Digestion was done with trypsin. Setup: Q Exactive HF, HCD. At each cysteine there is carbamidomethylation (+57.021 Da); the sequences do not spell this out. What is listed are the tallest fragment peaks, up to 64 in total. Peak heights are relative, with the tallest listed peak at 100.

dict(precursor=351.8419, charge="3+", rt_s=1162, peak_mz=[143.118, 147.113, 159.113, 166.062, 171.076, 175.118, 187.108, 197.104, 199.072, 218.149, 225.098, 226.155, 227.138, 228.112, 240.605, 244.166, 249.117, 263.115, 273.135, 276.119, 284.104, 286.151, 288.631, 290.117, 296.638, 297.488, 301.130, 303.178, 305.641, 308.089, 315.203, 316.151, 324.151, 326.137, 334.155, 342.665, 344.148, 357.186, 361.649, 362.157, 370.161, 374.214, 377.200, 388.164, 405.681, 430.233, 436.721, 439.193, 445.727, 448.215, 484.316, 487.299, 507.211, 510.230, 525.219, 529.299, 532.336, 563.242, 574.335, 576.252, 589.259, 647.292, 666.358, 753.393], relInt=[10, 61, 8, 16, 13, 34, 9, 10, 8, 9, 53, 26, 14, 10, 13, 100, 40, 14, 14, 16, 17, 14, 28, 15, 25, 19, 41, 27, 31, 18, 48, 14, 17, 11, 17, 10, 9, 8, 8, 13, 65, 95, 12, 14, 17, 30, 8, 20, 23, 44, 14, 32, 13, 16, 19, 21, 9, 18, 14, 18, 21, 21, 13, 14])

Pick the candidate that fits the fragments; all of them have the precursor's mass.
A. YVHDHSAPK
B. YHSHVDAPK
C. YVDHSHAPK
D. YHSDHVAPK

Candidate B.

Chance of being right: 99%
Marked peaks:
244.166  y2
370.161  b6^2
147.113  y1
315.203  y3
301.130  b2
430.233  y4
226.155  y2-18
445.727  y8^2
529.299  y5
439.193  SHVD internal
297.488  y8^3
525.219  b4
405.681  b7^2
388.164  b3
753.393  y7
227.138  y2-17
273.135  a2
263.115  b4^2
362.157  HSH internal
666.358  y6
507.211  b4-18
377.200  y7^2
344.148  HSH-18 internal
436.721  y8-18^2